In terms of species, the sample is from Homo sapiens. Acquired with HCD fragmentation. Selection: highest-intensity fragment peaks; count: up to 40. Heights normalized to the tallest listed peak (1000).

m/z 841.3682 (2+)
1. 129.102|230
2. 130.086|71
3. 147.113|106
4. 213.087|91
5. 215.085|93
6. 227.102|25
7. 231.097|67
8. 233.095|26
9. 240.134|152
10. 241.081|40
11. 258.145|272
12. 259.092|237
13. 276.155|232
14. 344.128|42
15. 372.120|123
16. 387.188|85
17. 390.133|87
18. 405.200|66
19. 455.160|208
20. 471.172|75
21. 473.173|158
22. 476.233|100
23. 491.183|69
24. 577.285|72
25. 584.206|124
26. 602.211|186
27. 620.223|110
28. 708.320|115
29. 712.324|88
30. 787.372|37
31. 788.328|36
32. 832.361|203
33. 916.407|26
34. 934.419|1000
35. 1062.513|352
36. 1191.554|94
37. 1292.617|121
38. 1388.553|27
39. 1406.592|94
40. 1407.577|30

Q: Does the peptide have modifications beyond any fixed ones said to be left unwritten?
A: The answer is no.

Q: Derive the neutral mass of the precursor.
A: 1680.722 Da, found by subtracting 1.00728 from the m/z and multiplying the difference by 2.

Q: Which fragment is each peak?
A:
- y1+, 147.113
- y2+, 276.155
- y3+, 405.200
- y4+, 476.233
- y5+, 577.285
- y6+, 708.320
- y8+, 934.419
- y9+, 1062.513
- y10+, 1191.554
- y11+, 1292.617
- y12++, 712.324
- b2+, 259.092
- b3+, 390.133
- b4+, 491.183
- b5+, 620.223
- b12+, 1406.592
- y1-H2O+, 129.102
- y1-NH3+, 130.086
- y2-H2O+, 258.145
- y3-H2O+, 387.188
- y8-H2O+, 916.407
- b2-H2O+, 241.081
- b3-H2O+, 372.120
- b4-H2O+, 473.173
- b5-H2O+, 602.211
- a2+, 231.097
- precursor-H2O++, 832.361
- int MT-H2O, 215.085
- int PE, 227.102
- int MT, 233.095

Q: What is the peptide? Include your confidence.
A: EEMTEKPEMTAEEK
Match probability: 0.99

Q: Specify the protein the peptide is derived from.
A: Cilia- and flagella-associated protein 36 (CFAP36, Q96G28), residues 309 to 322.

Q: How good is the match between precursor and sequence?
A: theoretical_mz=841.3684; error=-0.2 ppm.

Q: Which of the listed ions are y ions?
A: y1, y2, y3, y4, y5, y6, y8, y9, y10, y11 and y12.

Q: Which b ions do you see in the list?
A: b2, b3, b4, b5 and b12.